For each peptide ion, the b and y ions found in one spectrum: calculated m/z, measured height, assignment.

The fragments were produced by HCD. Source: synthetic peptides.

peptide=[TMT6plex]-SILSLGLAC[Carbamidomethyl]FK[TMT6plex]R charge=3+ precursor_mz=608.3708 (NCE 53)
mz[175.119] = 48 (y1);
mz[317.202] = 100 (b1);
mz[430.286] = 75 (b2);
mz[532.377] = 4 (y2);
mz[543.370] = 53 (b3);
mz[630.402] = 57 (b4);
mz[640.871] = 2 (y9 2+);
mz[679.445] = 2 (y3);
mz[743.486] = 8 (b5);
mz[800.508] = 25 (b6);
mz[839.476] = 2 (y4);
mz[910.513] = 4 (y5);
mz[913.592] = 2 (b7);
mz[984.629] = 2 (b8);
mz[1023.597] = 1 (y6);
mz[1080.619] = 4 (y7);
mz[1193.703] = 2 (y8);
mz[1280.735] = 4 (y9)

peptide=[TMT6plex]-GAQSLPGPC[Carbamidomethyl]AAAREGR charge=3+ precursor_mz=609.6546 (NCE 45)
mz[175.119] = 19 (y1);
mz[181.095] = 1 (y3 2+);
mz[232.140] = 29 (y2);
mz[287.192] = 15 (b1);
mz[294.664] = 1 (y5 2+);
mz[330.183] = 1 (y6 2+);
mz[358.229] = 39 (b2);
mz[361.183] = 9 (y3);
mz[365.701] = 3 (y7 2+);
mz[445.717] = 1 (y8 2+);
mz[486.287] = 82 (b3);
mz[494.243] = 9 (y9 2+);
mz[517.284] = 2 (y4);
mz[522.754] = 9 (y10 2+);
mz[571.280] = 25 (y11 2+);
mz[573.319] = 100 (b4);
mz[588.321] = 2 (y5);
mz[627.822] = 1 (y12 2+);
mz[686.403] = 24 (b5);
mz[730.395] = 3 (y7);
mz[783.456] = 1 (b6);
mz[826.922] = 1 (b15 2+);
mz[840.478] = 6 (b7);
mz[890.426] = 3 (y8);
mz[987.479] = 4 (y9);
mz[1044.500] = 4 (y10);
mz[1141.553] = 8 (y11)

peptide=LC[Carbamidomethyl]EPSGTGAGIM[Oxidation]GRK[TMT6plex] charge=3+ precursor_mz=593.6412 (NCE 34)
mz[274.122] = 28 (b2);
mz[376.276] = 3 (y1);
mz[403.165] = 9 (b3);
mz[453.773] = 3 (y6 2+);
mz[489.292] = 2 (y7 2+);
mz[517.803] = 12 (y8 2+);
mz[568.326] = 5 (y9 2+);
mz[596.837] = 11 (y10 2+);
mz[640.353] = 15 (y11 2+);
mz[688.880] = 100 (y12 2+);
mz[753.401] = 23 (y13 2+);
mz[833.416] = 2 (y14 2+)

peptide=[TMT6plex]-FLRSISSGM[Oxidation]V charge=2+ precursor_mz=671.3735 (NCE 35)
mz[118.086] = 24 (y1);
mz[265.122] = 27 (y2);
mz[322.143] = 11 (y3);
mz[377.239] = 38 (b1);
mz[409.175] = 5 (y4);
mz[423.774] = 19 (b5 2+);
mz[467.290] = 26 (b6 2+);
mz[490.323] = 22 (b2);
mz[496.207] = 4 (y5);
mz[510.806] = 30 (b7 2+);
mz[539.316] = 100 (b8 2+);
mz[612.834] = 100 (b9 2+);
mz[646.424] = 11 (b3);
mz[733.456] = 7 (b4);
mz[846.540] = 10 (b5);
mz[852.424] = 3 (y8);
mz[933.572] = 9 (b6);
mz[965.508] = 7 (y9);
mz[1020.604] = 11 (b7);
mz[1077.625] = 20 (b8)

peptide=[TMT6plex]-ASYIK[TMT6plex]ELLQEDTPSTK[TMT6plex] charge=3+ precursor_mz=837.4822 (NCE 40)
mz[301.207] = 29 (b1);
mz[331.208] = 4 (y4 2+);
mz[376.276] = 51 (y1);
mz[388.239] = 24 (b2);
mz[477.323] = 29 (y2);
mz[511.326] = 17 (b5 2+);
mz[551.303] = 36 (b3);
mz[564.355] = 22 (y3);
mz[575.847] = 87 (b6 2+);
mz[632.389] = 54 (b7 2+);
mz[661.408] = 100 (y4);
mz[664.387] = 26 (b4);
mz[688.931] = 28 (b8 2+);
mz[752.961] = 20 (b9 2+);
mz[762.456] = 51 (y5);
mz[817.482] = 10 (b10 2+);
mz[874.995] = 32 (b11 2+);
mz[877.483] = 18 (y6);
mz[924.030] = 3 (y12 2+);
mz[925.519] = 5 (b12 2+);
mz[974.046] = 2 (b13 2+);
mz[1006.525] = 17 (y7);
mz[1017.562] = 1 (b14 2+);
mz[1021.645] = 9 (b5);
mz[1105.620] = 7 (y15 2+);
mz[1134.584] = 13 (y8);
mz[1150.687] = 16 (b6);
mz[1247.668] = 9 (y9);
mz[1263.771] = 10 (b7);
mz[1360.752] = 5 (y10);
mz[1376.855] = 5 (b8);
mz[1489.795] = 3 (y11);
mz[1504.914] = 1 (b9);
mz[1748.984] = 3 (b11)

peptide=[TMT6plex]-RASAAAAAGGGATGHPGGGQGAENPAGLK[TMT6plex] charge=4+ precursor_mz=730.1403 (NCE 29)
mz[357.739] = 66 (y5 2+);
mz[376.276] = 47 (y1);
mz[379.230] = 7 (b6 2+);
mz[414.748] = 26 (b7 2+);
mz[450.267] = 31 (b8 2+);
mz[478.777] = 15 (b9 2+);
mz[479.282] = 6 (y7 2+);
mz[489.360] = 15 (y2);
mz[507.288] = 7 (b10 2+);
mz[530.948] = 6 (b17 3+);
mz[535.799] = 7 (b11 2+);
mz[546.381] = 100 (y3);
mz[571.317] = 15 (b12 2+);
mz[611.649] = 9 (b20 3+);
mz[617.418] = 37 (y4);
mz[621.841] = 6 (b13 2+);
mz[630.656] = 25 (b21 3+);
mz[650.352] = 9 (b14 2+);
mz[654.335] = 28 (b22 3+);
mz[654.671] = 32 (y20 3+);
mz[697.357] = 43 (y22 3+);
mz[714.471] = 87 (y5);
mz[718.881] = 43 (b15 2+);
mz[735.363] = 76 (b24 3+);
mz[741.399] = 22 (y14 2+);
mz[757.452] = 6 (b6);
mz[767.714] = 7 (b25 3+);
mz[828.514] = 21 (y6);
mz[899.526] = 7 (b8);
mz[916.969] = 7 (b20 2+);
mz[945.480] = 13 (b21 2+);
mz[956.547] = 7 (b9);
mz[957.557] = 10 (y7);
mz[980.999] = 19 (b22 2+);
mz[981.503] = 19 (y20 2+);
mz[1010.014] = 13 (y21 2+);
mz[1045.520] = 47 (b23 2+);
mz[1102.541] = 74 (b24 2+);
mz[1299.697] = 9 (b14);
mz[1436.756] = 15 (b15)